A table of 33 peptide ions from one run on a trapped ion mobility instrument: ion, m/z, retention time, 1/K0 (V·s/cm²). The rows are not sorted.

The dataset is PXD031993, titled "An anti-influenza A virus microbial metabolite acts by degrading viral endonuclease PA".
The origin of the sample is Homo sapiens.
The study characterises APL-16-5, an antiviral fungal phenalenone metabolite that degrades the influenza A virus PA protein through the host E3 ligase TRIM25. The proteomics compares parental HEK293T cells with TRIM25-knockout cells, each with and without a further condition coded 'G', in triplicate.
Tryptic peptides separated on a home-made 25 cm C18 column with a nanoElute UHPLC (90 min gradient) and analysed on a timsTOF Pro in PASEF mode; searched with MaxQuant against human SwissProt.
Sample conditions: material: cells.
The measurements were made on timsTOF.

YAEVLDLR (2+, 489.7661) RT 41.5 min; 1/K0 = 0.850
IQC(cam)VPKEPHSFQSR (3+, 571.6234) RT 14.1 min; 1/K0 = 0.880
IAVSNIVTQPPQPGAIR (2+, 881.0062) RT 50.0 min; 1/K0 = 1.106
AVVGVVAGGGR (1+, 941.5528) RT 18.9 min; 1/K0 = 1.172
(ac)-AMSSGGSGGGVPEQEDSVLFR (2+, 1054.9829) RT 60.7 min; 1/K0 = 1.235
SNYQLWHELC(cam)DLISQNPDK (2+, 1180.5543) RT 79.8 min; 1/K0 = 1.296
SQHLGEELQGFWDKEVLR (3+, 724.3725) RT 60.7 min; 1/K0 = 0.999
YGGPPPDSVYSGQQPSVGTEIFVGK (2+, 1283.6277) RT 58.1 min; 1/K0 = 1.327
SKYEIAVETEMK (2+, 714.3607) RT 28.9 min; 1/K0 = 1.009
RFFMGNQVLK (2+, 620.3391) RT 36.3 min; 1/K0 = 0.970
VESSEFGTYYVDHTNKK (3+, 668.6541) RT 24.1 min; 1/K0 = 0.896
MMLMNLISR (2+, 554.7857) RT 67.5 min; 1/K0 = 0.898
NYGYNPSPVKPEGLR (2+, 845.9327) RT 28.8 min; 1/K0 = 1.057
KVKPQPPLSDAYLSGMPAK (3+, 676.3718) RT 36.0 min; 1/K0 = 0.900
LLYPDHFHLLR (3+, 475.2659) RT 48.1 min; 1/K0 = 0.818
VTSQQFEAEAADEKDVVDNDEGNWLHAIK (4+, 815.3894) RT 59.6 min; 1/K0 = 1.059
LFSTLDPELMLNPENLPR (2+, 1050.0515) RT 83.7 min; 1/K0 = 1.240
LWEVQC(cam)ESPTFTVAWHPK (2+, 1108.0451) RT 62.7 min; 1/K0 = 1.275
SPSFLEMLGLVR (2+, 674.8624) RT 88.5 min; 1/K0 = 0.949
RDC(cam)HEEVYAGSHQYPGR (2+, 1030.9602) RT 8.7 min; 1/K0 = 1.167
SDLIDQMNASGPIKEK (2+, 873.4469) RT 38.4 min; 1/K0 = 1.126
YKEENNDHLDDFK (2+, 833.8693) RT 13.3 min; 1/K0 = 1.050
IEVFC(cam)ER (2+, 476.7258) RT 28.3 min; 1/K0 = 0.827
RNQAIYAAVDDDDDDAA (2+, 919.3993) RT 30.4 min; 1/K0 = 1.110
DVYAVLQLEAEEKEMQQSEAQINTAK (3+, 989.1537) RT 68.5 min; 1/K0 = 1.198
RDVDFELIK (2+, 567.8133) RT 38.9 min; 1/K0 = 0.905
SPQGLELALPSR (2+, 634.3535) RT 44.6 min; 1/K0 = 0.937
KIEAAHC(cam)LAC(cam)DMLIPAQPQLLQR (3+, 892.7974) RT 58.5 min; 1/K0 = 1.007
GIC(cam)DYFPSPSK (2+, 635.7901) RT 45.8 min; 1/K0 = 0.930
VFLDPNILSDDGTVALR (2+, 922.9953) RT 76.7 min; 1/K0 = 1.159
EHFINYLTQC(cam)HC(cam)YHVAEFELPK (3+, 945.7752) RT 56.8 min; 1/K0 = 1.027
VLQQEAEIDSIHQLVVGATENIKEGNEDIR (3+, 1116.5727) RT 73.9 min; 1/K0 = 1.292
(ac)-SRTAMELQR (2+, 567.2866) RT 18.3 min; 1/K0 = 0.932